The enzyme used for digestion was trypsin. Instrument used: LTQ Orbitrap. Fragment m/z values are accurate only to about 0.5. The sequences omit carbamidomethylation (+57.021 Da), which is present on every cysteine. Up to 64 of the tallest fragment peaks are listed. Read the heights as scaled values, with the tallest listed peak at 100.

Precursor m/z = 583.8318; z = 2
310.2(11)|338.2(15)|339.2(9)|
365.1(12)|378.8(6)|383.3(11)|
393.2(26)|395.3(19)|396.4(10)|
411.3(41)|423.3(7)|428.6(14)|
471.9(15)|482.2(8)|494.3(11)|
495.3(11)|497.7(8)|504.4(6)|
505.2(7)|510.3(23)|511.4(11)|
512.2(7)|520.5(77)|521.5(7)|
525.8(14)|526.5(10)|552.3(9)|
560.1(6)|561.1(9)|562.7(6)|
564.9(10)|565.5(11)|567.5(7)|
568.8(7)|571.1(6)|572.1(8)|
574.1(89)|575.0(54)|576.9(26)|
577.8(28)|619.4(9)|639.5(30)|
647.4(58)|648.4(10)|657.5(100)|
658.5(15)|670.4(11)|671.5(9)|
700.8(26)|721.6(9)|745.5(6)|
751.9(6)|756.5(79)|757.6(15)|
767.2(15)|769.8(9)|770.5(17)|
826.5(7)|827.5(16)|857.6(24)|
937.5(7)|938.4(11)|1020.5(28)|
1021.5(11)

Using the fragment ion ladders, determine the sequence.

Precursor record: m/z 583.8318 | charge 2+ | neutral mass 1165.649 Da.

y series (read from the C-terminus; start 19.018, water plus a proton):
y2 310.2: +291.2 = a gap that may be C(+57.02) + M, or K/Q + Y (this step gives no order)
y3 423.3: +113.1 = L/I
y4 520.5: +97.2 = P
y5 657.5: +137.0 = H
y6 756.5: +99.0 = V
Step from the last y ion to MH+: 410.2 = a gap of unknown composition

Start at 1.007 (a proton) and follow the b series from the N-terminus:
b 411.3: +410.3 = a gap of unknown composition
b 510.3: +99.0 = V
b 647.4: +137.1 = H
b 857.6: +210.2 = a gap that may be L/I + P (this step gives no order)
b 1020.5: +162.9 = Y
Gap from the last b ion to MH+ - H2O: 128.1 = K/Q

Putting the steps together: <gap 410.3>VHPLY(K/Q). This is not a full sequence. L = Leu or Ile.

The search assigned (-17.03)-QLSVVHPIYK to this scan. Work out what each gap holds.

Gap 410.3 -> (-17.03)-QLSV (410.217)
Whole peptide: calculated 1165.650 Da, measured 1165.649.

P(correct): 99%
Fragment matches: y5 (657.5), y6 (756.5), y4 (520.5), b6 (647.4), b4 (411.3), b9 (1020.5), b8 (857.6), b5 (510.3), y5+i (658.5), y8(2+) (471.9), y6+i (757.6), b9+i (1021.5), a4 (383.3), y2 (310.2), b6+i (648.4), y3 (423.3), y4+i (521.5), y6(2+) (378.8)